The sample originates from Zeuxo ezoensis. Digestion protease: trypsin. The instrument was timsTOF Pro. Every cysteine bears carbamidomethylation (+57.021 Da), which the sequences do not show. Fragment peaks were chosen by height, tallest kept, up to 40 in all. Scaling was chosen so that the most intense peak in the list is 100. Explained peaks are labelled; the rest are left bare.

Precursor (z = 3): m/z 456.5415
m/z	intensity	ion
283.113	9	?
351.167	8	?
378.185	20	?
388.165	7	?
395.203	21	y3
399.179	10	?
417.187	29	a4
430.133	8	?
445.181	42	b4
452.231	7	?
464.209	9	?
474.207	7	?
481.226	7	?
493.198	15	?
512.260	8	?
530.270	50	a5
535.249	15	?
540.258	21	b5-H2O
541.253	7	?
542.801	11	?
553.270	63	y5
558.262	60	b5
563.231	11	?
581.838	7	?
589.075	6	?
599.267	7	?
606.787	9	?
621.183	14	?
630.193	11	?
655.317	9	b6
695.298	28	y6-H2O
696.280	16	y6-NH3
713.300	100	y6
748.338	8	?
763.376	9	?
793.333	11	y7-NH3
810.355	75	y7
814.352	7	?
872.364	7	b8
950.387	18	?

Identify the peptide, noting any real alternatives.
HSGYLPCGTGYR
Reliability: 0.99